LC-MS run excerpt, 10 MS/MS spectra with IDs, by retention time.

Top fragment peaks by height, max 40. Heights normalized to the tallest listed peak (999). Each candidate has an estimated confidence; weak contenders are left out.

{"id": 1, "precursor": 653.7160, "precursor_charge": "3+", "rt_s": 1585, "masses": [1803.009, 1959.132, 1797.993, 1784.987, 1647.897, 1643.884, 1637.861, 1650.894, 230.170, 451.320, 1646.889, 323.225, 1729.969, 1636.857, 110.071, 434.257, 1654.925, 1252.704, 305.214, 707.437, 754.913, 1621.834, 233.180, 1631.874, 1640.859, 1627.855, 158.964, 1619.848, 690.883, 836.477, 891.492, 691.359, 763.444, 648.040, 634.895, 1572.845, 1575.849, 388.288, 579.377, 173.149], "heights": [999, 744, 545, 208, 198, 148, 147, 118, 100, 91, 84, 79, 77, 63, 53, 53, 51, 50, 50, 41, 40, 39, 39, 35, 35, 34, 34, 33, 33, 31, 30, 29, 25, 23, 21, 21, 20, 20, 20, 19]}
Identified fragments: 451.32 is y1; 579.38 is y2; 707.44 is y3; 836.48 is y4; 634.90 is y5(2+); 763.44 is y7(2+); 434.26 is b1; 691.36 is b3; 1252.70 is b5; 690.88 is b6(2+); 754.91 is b7(2+); 648.04 is precursor-17(3+); 1959.13 is precursor; 305.21 is intact tag
Possible identities:
* (+304.21)-EQEK(+304.21)EQQK(+304.21), fairly high, 90%
Theoretical neutral mass: 1958.1254 Da; Bond coverage: 6 of 7; Neutral mass: 1958.126 Da

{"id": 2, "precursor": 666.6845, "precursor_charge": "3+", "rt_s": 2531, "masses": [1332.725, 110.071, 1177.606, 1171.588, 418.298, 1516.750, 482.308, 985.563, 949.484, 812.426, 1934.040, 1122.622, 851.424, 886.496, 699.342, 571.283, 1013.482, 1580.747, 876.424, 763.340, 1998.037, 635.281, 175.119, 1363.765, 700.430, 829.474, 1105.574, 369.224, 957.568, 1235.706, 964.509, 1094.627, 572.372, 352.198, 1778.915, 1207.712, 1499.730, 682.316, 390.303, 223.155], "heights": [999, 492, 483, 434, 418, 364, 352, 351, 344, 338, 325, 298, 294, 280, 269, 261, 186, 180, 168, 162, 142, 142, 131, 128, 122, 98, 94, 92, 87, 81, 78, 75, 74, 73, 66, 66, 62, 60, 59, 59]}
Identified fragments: 175.12 is y1; 635.28 is y5; 763.34 is y6; 876.42 is y7; 1013.48 is y8; 1580.75 is y14; 418.30 is b1; 572.37 is b3; 700.43 is b4; 829.47 is b5; 886.50 is b6; 985.56 is b7; 1122.62 is b8; 1235.71 is b9; 1363.77 is b10; 571.28 is y5-64; 699.34 is y6-64; 812.43 is y7-64; 949.48 is y8-64; 1105.57 is y10-64; 1516.75 is y14-64; 390.30 is a1; 957.57 is a7; 1094.63 is a8; 1207.71 is a9; 1998.04 is precursor; 110.07 is H immonium
Possible identities:
* (+304.21)-LPGQEGVHIQPM(+15.99)SER, high, 99%
Theoretical neutral mass: 1997.0325 Da; Bond coverage: 10 of 14; Neutral mass: 1997.032 Da
Another precursor seems to contribute: (+304.21)-TAVC(+57.02)DIPPR/2 at m/z 666.87, with 369.22 is y3; 482.31 is y4; 851.42 is b5; 964.51 is b6

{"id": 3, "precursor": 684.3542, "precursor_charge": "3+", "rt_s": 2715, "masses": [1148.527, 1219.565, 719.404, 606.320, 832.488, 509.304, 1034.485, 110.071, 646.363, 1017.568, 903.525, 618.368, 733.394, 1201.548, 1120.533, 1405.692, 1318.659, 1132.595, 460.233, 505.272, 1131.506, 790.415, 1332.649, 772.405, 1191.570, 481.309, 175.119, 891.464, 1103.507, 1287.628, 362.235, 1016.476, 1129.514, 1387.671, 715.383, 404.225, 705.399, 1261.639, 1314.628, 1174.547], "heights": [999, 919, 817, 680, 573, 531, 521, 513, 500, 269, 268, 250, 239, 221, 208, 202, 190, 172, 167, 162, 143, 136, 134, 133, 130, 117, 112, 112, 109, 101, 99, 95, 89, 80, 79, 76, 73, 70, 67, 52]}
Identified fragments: 175.12 is y1; 404.23 is y4; 505.27 is y5; 606.32 is y6; 719.40 is y7; 832.49 is y8; 903.53 is y9; 1017.57 is y10; 1132.60 is y11; 1261.64 is y12; 1318.66 is y13; 1405.69 is y14; 362.24 is b1; 509.30 is b2; 646.36 is b3; 733.39 is b4; 790.42 is b5; 460.23 is b6(2+); 1034.49 is b7; 1148.53 is b8; 1219.57 is b9; 1332.65 is b10; 1387.67 is y14-18; 715.38 is b4-18; 772.41 is b5-18; 1016.48 is b7-18; 1131.51 is b8-17; 1201.55 is b9-18; 1314.63 is b10-18; 481.31 is a2; 618.37 is a3; 705.40 is a4; 1120.53 is a8; 1191.57 is a9; 110.07 is H immonium
Possible identities:
* (+304.21)-GFHSGEDNALITTAASR, high, 99%
Theoretical neutral mass: 2050.0404 Da; Bond coverage: 14 of 16; Neutral mass: 2050.041 Da

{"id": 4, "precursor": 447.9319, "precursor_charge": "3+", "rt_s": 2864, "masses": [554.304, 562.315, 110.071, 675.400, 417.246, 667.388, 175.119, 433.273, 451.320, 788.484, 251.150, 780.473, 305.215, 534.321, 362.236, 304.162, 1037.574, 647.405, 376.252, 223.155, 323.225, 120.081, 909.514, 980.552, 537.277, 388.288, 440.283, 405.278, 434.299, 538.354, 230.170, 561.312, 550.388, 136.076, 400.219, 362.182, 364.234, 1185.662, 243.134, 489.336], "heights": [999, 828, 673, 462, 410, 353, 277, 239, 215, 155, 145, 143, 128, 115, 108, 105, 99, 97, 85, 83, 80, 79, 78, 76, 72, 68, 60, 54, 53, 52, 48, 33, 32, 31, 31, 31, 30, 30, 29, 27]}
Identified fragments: 175.12 is y1; 304.16 is y2; 417.25 is y3; 554.30 is y4; 667.39 is y5; 780.47 is y6; 909.51 is y7; 980.55 is y8; 362.24 is b1; 433.27 is b2; 562.32 is b3; 675.40 is b4; 788.48 is b5; 400.22 is y3-17; 537.28 is y4-17; 405.28 is a2; 534.32 is a3; 647.41 is a4; 223.16 is int LH-28; 243.13 is int EL; 251.15 is int LH; 364.23 is int LLH; 110.07 is H immonium; 305.22 is intact tag
Possible identities:
* (+304.21)-GAELLHLER, high, 99%
Theoretical neutral mass: 1340.7737 Da; Bond coverage: 8 of 8; Neutral mass: 1340.774 Da

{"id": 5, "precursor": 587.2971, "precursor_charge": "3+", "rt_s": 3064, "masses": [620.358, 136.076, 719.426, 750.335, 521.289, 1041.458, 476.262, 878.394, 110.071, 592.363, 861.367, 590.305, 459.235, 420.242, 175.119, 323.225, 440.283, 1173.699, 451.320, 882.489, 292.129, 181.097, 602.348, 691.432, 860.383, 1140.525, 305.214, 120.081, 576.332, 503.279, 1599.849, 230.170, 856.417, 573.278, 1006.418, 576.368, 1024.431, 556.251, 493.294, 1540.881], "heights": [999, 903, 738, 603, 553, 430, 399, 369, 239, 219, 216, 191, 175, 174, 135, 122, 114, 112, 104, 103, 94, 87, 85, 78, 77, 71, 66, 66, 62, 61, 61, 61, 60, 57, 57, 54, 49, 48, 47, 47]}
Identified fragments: 175.12 is y1; 476.26 is y4; 590.31 is y5; 750.34 is y6; 878.39 is y7; 1041.46 is y8; 1140.53 is y9; 420.24 is b1; 521.29 is b2; 620.36 is b3; 719.43 is b4; 882.49 is b5; 459.24 is y4-17; 573.28 is y5-17; 861.37 is y7-17; 1024.43 is y8-17; 503.28 is b2-18; 602.35 is b3-18; 493.29 is a2; 592.36 is a3; 691.43 is a4; 292.13 is int YQ; 120.08 is F immonium; 136.08 is Y immonium; 305.21 is intact tag
Possible identities:
* (+304.21)-DTVVYQC(+57.02)NPGFR, high, 99%
Theoretical neutral mass: 1758.8684 Da; Bond coverage: 9 of 11; Neutral mass: 1758.869 Da

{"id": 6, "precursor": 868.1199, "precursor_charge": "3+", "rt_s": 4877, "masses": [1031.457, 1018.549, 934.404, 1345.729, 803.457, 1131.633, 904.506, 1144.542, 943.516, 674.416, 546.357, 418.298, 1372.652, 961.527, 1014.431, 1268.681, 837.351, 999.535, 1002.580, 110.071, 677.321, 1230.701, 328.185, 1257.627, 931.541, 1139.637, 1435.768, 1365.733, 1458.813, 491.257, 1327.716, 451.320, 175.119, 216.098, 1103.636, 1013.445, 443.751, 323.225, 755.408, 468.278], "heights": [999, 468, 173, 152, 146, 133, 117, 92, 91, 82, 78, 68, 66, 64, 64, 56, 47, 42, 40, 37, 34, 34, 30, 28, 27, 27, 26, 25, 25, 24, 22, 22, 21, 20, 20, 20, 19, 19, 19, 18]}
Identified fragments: 175.12 is y1; 491.26 is y4; 677.32 is y6; 837.35 is y7; 934.40 is y8; 1031.46 is y9; 1144.54 is y10; 1257.63 is y11; 1372.65 is y12; 418.30 is b1; 546.36 is b2; 674.42 is b3; 803.46 is b4; 904.51 is b5; 961.53 is b6; 1018.55 is b7; 1131.63 is b8; 1230.70 is b9; 1345.73 is b10; 1458.81 is b11; 1013.45 is y9-18; 1014.43 is y9-17; 943.52 is b6-18; 1327.72 is b10-18; 1103.64 is a8; 216.10 is int SQ; 328.19 is int LVD
Possible identities:
* (+304.21)-IQQETGGLVDILPPC(+57.02)GETSQR, high, 99%
Theoretical neutral mass: 2601.3393 Da; Bond coverage: 17 of 20; Neutral mass: 2601.338 Da

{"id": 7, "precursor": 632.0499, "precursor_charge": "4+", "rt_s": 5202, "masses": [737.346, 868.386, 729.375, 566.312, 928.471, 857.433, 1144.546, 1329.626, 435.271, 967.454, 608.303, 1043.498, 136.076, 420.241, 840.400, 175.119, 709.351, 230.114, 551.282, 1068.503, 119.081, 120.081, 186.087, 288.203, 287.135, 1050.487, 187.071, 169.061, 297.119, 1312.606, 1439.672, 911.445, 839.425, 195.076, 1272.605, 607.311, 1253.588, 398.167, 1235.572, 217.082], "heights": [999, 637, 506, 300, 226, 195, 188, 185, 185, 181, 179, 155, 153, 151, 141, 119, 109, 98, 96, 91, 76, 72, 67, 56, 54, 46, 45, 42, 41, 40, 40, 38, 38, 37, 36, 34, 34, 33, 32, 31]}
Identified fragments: 175.12 is y1; 288.20 is y2; 435.27 is y3; 566.31 is y4; 729.38 is y5; 857.43 is y6; 928.47 is y7; 1043.50 is y8; 1144.55 is y9; 1272.61 is y10; 1329.63 is y11; 420.24 is b1; 551.28 is b2; 608.30 is b3; 737.35 is b4; 868.39 is b5; 967.45 is b6; 1068.50 is b7; 1253.59 is b9; 840.40 is y6-17; 911.45 is y7-17; 1312.61 is y11-17; 1439.67 is y12-18; 1050.49 is b7-18; 1235.57 is b9-18; 709.35 is a4; 169.06 is int GE-18; 186.09 is int QG; 187.07 is int GE; 217.08 is int TD; 230.11 is int TQ; 287.14 is int TQG; 120.08 is F immonium; 136.08 is Y immonium
Possible identities:
* (+304.21)-DMGEMVTQGQTDAQYMFLR, high, 99%
Theoretical neutral mass: 2524.1721 Da; Bond coverage: 18 of 18; Neutral mass: 2524.170 Da

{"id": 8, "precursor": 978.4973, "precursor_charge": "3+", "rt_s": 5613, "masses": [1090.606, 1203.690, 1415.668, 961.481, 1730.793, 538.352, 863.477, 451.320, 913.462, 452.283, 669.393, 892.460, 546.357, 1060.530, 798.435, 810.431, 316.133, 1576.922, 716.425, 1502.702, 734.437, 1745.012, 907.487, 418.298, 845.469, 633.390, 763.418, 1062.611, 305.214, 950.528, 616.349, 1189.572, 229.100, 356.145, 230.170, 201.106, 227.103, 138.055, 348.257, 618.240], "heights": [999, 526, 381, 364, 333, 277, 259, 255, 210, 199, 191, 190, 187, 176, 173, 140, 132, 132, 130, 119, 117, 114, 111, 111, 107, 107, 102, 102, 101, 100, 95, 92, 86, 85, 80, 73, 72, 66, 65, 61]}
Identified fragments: 451.32 is y1; 538.35 is y2; 669.39 is y3; 798.44 is y4; 913.46 is y5; 1060.53 is y6; 1189.57 is y7; 1415.67 is y9; 1502.70 is y10; 1730.79 is y12; 418.30 is b1; 546.36 is b2; 633.39 is b3; 734.44 is b4; 863.48 is b5; 1090.61 is b7; 1203.69 is b8; 716.43 is b4-18; 845.47 is b5-18; 1062.61 is a7; 201.11 is int PM-28; 227.10 is int PE; 229.10 is int PM; 316.13 is int PMS; 356.15 is int PEE; 618.24 is int PEEFD; 305.21 is intact tag
Possible identities:
* (+304.21)-LQSTENLLPMSPEEFDEMSK(+304.21), high, 99%
Theoretical neutral mass: 2932.4695 Da; Bond coverage: 16 of 19; Neutral mass: 2932.470 Da

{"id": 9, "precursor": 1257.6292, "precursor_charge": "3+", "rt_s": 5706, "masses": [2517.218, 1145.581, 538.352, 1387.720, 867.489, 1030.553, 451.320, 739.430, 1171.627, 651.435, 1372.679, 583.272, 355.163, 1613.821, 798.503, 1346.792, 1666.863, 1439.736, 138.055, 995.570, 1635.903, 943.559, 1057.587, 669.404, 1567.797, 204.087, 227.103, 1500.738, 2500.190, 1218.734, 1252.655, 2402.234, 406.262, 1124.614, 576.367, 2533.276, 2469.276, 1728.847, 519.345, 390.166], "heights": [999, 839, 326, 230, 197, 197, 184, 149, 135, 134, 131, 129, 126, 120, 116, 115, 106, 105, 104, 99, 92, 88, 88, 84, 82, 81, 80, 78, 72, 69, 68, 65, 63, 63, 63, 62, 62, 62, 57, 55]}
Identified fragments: 451.32 is y1; 538.35 is y2; 651.44 is y3; 798.50 is y4; 1057.59 is y7; 1171.63 is y8; 406.26 is b1; 519.35 is b2; 576.37 is b3; 739.43 is b4; 867.49 is b5; 1030.55 is b6; 1145.58 is b7; 227.10 is int PE; 355.16 is int PEQ; 583.27 is int PEQLD
Possible identities:
* (+304.21)-TLGYQYDPEQLDLAENMVSQNDGSFISK(+304.21), fairly high, 90%
Theoretical neutral mass: 3769.8642 Da; Bond coverage: 13 of 27; Neutral mass: 3769.866 Da

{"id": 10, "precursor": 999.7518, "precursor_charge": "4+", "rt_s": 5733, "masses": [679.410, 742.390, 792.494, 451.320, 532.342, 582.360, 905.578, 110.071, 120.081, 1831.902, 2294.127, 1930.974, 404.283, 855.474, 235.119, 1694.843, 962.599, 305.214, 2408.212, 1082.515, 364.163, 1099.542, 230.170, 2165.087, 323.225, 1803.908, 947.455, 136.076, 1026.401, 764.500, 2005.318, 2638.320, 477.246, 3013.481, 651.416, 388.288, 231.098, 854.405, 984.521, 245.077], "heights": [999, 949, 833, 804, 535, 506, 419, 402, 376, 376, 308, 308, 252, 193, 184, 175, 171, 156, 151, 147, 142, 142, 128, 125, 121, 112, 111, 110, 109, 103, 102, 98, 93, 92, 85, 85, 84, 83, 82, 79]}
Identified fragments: 451.32 is y1; 582.36 is y2; 742.39 is y3; 855.47 is y4; 984.52 is y5; 1099.54 is y6; 404.28 is b1; 532.34 is b2; 679.41 is b3; 792.49 is b4; 905.58 is b5; 962.60 is b6; 1694.84 is b12; 1831.90 is b13; 1930.97 is b14; 2165.09 is b16; 2294.13 is b17; 1082.52 is y6-17; 2638.32 is b20-17; 651.42 is a3; 764.50 is a4; 1803.91 is a13; 231.10 is int TE; 235.12 is int PH; 245.08 is int ED; 364.16 is int PHE; 477.25 is int PHEL; 110.07 is H immonium; 120.08 is F immonium; 305.21 is intact tag
Possible identities:
* (+304.21)-VQFILGTEEDEEHVPHELFTELDEIC(+57.02)MK(+304.21), high, 99%
Theoretical neutral mass: 3994.9830 Da; Bond coverage: 17 of 27; Neutral mass: 3994.978 Da

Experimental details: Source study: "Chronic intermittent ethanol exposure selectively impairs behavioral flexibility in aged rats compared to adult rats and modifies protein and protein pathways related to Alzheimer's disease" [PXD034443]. The sample was obtained from Rattus norvegicus. Recorded for this sample: material: hippocampus; time: young adult (8 weeks old at start); tmt mix: ethanol gavage and water gavage rats; fraction: 21. The protein sample was treated with trypsin for digestion. Instrument = Q Exactive HF.